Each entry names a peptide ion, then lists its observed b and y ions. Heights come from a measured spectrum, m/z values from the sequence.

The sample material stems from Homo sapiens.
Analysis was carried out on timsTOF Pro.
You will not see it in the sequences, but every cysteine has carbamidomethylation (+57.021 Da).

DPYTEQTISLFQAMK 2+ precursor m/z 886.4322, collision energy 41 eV
278.153	30	y2
349.190	20	y3
376.150	44	b3
477.198	100	b4
477.249	49	y4
606.241	53	b5
624.317	64	y5
734.299	36	b6
737.401	22	y6
824.433	55	y7
835.347	51	b7
937.518	66	y8
948.431	51	b8
1035.463	19	b9
1038.565	30	y9
1148.547	15	b10
1166.624	35	y10
1295.666	36	y11
1396.714	34	y12
1423.674	11	b12
1559.777	8	y13

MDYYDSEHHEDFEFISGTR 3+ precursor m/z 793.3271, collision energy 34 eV
247.075	79	b2
410.138	69	b3
420.220	64	y4
533.304	100	y5
573.201	36	b4
589.714	66	b9++
654.235	85	b10++
680.373	75	y6
688.228	78	b5
711.749	47	b11++
737.839	78	y12++
809.415	56	y7
903.390	91	y15++
923.339	66	b14++
956.484	48	y8
984.922	97	y16++
1066.453	74	y17++
1071.510	35	y9
1123.967	32	y18++
1200.553	65	y10

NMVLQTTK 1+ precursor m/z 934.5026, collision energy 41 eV
345.159	92	b3
458.243	100	b4
477.267	60	y4
586.302	42	b5
590.351	56	y5
687.349	35	b6
689.419	99	y6

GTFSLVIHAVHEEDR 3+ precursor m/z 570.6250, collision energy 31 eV
419.188	34	y3
548.231	57	y4
602.807	59	y10++
659.349	85	y11++
685.290	75	y5
776.399	100	y13++
784.358	51	y6
855.396	63	y7
992.454	16	y8

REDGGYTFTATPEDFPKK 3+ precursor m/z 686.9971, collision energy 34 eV
372.261	46	y3
390.170	95	b7++
634.356	58	y5
678.284	75	b6
779.332	65	b7
860.451	54	y7
926.400	57	b8
961.499	100	y8
1098.485	42	b10
1133.584	30	y10

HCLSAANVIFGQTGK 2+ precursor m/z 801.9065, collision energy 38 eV
411.181	71	b3
490.262	100	y5
637.330	25	y6
640.287	26	b6
750.414	50	y7
754.330	57	b7
849.483	22	y8
853.398	38	b8
963.526	35	y9
1105.600	38	y11
1192.632	78	y12
1465.747	31	y14

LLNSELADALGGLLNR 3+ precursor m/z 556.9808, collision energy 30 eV
572.352	89	y5
629.373	79	y6
670.377	100	b6
778.426	67	y15++
813.494	64	y8
856.441	87	b8

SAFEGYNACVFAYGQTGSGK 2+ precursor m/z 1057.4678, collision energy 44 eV
449.235	66	y5
634.315	99	y7
655.272	87	b6
769.315	62	b7
797.379	100	y8
868.416	53	y9
1000.383	97	b9
1015.484	56	y10
1459.663	44	y14